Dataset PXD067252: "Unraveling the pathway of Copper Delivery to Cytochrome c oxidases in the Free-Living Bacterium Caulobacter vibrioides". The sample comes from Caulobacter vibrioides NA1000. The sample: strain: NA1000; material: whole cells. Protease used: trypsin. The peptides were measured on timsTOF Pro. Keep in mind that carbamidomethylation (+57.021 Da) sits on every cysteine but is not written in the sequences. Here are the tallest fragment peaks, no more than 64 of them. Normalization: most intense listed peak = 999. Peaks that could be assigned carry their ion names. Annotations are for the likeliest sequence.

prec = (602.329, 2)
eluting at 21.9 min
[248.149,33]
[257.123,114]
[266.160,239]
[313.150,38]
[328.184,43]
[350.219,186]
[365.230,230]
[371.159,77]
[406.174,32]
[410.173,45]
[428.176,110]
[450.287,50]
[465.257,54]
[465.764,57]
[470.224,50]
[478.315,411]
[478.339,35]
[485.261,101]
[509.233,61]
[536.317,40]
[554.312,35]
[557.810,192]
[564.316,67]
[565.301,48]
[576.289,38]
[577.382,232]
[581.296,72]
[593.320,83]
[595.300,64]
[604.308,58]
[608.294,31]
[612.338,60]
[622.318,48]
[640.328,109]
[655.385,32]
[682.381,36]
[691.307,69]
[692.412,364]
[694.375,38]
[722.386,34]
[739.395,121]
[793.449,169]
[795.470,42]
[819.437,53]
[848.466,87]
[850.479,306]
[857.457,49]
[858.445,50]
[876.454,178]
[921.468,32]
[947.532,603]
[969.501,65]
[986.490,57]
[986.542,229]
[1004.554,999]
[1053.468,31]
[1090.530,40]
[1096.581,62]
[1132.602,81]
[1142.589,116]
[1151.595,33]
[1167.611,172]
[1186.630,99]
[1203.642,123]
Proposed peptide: unidentified
Measured neutral mass: 1202.643 Da